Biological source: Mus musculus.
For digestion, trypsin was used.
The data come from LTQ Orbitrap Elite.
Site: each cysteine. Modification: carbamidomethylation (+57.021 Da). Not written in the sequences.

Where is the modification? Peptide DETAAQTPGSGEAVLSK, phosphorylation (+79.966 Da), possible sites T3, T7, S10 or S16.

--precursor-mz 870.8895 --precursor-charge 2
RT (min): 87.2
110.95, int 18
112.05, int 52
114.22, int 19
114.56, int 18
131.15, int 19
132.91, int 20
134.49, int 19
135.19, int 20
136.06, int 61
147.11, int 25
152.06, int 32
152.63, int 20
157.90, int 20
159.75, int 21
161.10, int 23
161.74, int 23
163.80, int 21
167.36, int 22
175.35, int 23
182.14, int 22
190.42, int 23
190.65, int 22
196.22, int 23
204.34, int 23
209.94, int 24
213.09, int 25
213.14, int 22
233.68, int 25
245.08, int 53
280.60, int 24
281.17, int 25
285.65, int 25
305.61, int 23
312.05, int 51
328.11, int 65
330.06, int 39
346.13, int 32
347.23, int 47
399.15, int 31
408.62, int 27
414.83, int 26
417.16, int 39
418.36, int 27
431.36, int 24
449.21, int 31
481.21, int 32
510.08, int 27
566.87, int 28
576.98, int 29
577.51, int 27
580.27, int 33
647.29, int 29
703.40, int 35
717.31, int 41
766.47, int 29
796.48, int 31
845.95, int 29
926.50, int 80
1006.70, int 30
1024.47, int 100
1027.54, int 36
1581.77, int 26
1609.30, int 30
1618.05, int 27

The site of modification is S10; the peptide is DETAAQTPGS(ph)GEAVLSK. The modification must be on S10, not on T7, to fit b7 at 717.31 and y10 at 1024.47. y3 at 347.23 and y7 at 703.40 can be matched with the modification on S10, but not with it on S16. The signal assigned to b4 at 417.16, b7 at 717.31 and y10 at 1024.47 is compatible with S10 and not with T3.

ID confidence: 98%
Fragment matches: 1024.47 y10, 926.50 y10-H3PO4, 328.11 b3-H2O, 245.08 b2, 347.23 y3, 717.31 b7, 417.16 b4, 1027.54 y11-H3PO4, 703.40 y7, 346.13 b3, 399.15 b4-H2O, 147.11 y1